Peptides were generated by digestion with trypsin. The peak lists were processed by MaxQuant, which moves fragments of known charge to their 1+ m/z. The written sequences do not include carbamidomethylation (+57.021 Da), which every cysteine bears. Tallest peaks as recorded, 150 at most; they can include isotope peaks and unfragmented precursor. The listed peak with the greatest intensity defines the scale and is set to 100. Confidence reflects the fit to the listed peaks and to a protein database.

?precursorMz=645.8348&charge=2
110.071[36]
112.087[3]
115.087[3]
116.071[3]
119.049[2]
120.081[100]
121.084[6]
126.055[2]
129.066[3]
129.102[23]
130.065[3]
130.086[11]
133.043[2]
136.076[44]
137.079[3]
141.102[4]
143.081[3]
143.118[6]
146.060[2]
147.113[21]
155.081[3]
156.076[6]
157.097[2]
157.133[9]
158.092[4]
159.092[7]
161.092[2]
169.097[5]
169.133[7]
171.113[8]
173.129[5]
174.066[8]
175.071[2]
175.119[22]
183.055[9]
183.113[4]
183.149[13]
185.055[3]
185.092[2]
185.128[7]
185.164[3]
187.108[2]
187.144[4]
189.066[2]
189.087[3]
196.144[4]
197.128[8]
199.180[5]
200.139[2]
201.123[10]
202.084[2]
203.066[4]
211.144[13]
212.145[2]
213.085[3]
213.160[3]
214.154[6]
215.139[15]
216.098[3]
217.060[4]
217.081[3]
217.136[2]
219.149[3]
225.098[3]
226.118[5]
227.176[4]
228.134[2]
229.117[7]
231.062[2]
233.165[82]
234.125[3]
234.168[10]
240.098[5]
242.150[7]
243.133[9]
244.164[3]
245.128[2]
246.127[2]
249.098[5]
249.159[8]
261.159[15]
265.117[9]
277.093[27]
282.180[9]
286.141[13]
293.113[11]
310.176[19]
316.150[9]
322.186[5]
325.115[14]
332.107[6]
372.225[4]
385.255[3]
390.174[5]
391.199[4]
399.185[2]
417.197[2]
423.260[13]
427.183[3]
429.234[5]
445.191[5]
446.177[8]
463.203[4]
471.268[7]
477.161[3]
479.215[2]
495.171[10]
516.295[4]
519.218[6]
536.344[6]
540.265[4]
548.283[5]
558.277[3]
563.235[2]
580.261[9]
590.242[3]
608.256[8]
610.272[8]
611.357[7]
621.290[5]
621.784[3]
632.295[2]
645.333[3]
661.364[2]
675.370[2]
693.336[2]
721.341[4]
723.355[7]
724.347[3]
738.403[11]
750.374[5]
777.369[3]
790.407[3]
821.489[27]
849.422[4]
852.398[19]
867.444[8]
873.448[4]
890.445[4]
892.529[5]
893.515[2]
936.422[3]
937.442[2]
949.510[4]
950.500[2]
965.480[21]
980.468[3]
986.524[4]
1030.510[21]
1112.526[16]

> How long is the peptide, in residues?
Length: 10 residues.

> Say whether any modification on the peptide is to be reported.
Nope.

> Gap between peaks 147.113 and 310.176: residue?
It works out to 163.063, which fits tyrosine (Y) (residue mass 163.063).

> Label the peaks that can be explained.
147.113 → y1
310.176 → y2
423.260 → y3
536.344 → y4
738.403 → y6
867.444 → y7
1030.510 → y8
261.159 → b2
129.102 → y1-H2O
130.086 → y1-NH3
233.165 → a2
316.150 → internal SDI
332.107 → internal ESD
429.234 → internal SDIL
445.191 → internal ESDI
495.171 → internal YESD
120.081 → immonium F
136.076 → immonium Y
121.084 → immonium F iso1
137.079 → immonium Y iso1
234.168 → a2 iso1

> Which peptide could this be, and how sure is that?
- FIYESDILYK | 99%

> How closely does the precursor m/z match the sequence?
With a calculated m/z of 645.8345, the error comes to +0.5 ppm.

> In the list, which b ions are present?
b2.